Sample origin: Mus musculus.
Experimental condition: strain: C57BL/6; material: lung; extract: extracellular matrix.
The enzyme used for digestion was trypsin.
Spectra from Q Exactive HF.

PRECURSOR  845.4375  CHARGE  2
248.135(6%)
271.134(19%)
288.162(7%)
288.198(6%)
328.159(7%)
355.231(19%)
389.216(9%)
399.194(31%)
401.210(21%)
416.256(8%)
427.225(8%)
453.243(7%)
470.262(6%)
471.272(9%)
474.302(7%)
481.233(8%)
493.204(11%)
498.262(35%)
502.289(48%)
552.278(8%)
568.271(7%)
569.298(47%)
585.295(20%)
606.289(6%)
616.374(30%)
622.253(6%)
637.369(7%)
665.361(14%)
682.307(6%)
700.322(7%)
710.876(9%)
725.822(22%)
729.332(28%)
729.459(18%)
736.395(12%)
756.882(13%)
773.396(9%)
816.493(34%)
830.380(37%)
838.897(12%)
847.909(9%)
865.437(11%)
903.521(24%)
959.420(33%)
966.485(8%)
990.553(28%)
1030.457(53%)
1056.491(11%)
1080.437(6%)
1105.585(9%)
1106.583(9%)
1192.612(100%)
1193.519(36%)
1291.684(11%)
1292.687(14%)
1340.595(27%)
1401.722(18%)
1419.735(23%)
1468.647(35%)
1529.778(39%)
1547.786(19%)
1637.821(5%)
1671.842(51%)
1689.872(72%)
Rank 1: AAQQVSDSSSLLSQLR [almost certain, 99%]
Modified residues: none; Formula: C69H120N22O27; From protein: Laminin subunit beta-3 (Lamb3, Q61087); Location: 725-740; Taxon: Mus musculus; Measured neutral mass: 1688.860 Da; Residues the ladder does not order: L12-S13, L15-R16
Fragment annotation: y11 at 1192.612 | precursor at 1689.872 | y14-H2O at 1529.778 | b5 at 498.262 | y7 at 816.493 | b4 at 399.194 | y5 at 616.374 | y9 at 990.553 | y8 at 903.521 | y13 at 1419.735 | b6 at 585.295 | b3 at 271.134 | y14 at 1547.786 | y13-H2O at 1401.722 | y6 at 729.459 | y12 M+1 at 1292.687 | b11-H2O at 1056.491 | y12 at 1291.684 | y10 M+1 at 1106.583 | y10 at 1105.585 | b5-NH3 at 481.233 | y3 at 416.256 | int(AQQV) at 427.225 | int(AQQ) at 328.159 | b6-NH3 at 568.271 | b7 at 700.322 | b7-H2O at 682.307 | y2 at 288.198